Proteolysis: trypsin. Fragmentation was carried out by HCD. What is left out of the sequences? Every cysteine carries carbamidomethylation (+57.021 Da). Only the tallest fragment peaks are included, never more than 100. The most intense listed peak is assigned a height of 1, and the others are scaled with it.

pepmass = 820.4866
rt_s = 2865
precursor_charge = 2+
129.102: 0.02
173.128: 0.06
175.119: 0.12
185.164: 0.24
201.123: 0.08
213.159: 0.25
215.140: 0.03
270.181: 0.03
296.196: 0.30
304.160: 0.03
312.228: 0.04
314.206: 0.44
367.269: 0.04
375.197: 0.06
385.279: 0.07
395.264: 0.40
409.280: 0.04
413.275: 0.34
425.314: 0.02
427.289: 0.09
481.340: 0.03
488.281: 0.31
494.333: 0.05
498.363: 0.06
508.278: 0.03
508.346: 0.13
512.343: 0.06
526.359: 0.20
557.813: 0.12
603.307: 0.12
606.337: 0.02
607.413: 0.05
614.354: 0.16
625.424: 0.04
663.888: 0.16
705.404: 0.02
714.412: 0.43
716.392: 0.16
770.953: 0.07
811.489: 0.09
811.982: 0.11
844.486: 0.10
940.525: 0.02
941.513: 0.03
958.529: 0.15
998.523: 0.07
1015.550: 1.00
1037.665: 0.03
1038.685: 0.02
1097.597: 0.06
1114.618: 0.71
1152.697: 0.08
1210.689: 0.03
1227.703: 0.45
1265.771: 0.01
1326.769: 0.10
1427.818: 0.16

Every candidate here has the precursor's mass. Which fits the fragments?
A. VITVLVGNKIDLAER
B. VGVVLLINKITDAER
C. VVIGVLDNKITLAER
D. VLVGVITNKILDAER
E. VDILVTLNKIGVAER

Option A, VITVLVGNKIDLAER.

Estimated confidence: secure, 99%
Peak identities: 175.119 (y1), 304.160 (y2), 375.197 (y3), 488.281 (y4), 603.307 (y5), 716.392 (y6), 844.486 (y7), 958.529 (y8), 1015.550 (y9), 508.278 (y9 2+), 1114.618 (y10), 557.813 (y10 2+), 1227.703 (y11), 614.354 (y11 2+), 1326.769 (y12), 663.888 (y12 2+), 1427.818 (y13), 714.412 (y13 2+), 770.953 (y14 2+), 213.159 (b2), 314.206 (b3), 413.275 (b4), 526.359 (b5), 625.424 (b6), 1037.665 (b10), 1152.697 (b11), 1265.771 (b12), 940.525 (y8-H2O), 998.523 (y9-NH3), 1097.597 (y10-NH3), 705.404 (y13-H2O 2+), 296.196 (b3-H2O), 395.264 (b4-H2O), 508.346 (b5-H2O), 607.413 (b6-H2O), 185.164 (a2), 385.279 (a4), 498.363 (a5), 811.489 (p-H2O 2+), 811.982 (p-NH3 2+), 173.128 (int. TV-CO), 201.123 (int. TV), 215.140 (int. IT), 270.181 (int. LVG), 312.228 (int. VLV), 427.289 (int. ITVL)